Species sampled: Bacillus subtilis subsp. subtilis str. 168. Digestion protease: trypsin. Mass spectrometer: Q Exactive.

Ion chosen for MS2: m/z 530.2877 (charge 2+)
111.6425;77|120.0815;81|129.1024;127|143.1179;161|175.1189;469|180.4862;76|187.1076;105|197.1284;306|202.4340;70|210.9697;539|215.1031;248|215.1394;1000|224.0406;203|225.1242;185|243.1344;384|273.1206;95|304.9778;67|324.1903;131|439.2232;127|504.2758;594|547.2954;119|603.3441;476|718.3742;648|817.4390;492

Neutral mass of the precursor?
1058.561 Da, which is the difference m/z − 1.00728 multiplied by 2.

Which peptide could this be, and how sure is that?
ELVDVTLDR (secure)

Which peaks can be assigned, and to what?
mz,ion
175.1189,y1
187.1076,int VD-CO
215.1031,int VD
215.1394,a2
225.1242,b2-H2O
243.1344,b2
273.1206,y2-NH3
324.1903,b3-H2O
439.2232,b4-H2O
504.2758,y4
603.3441,y5
718.3742,y6
817.4390,y7

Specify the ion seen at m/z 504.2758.
Peak m/z 504.2758 -> y4: the last 4 residues (TLDR), charge 1+.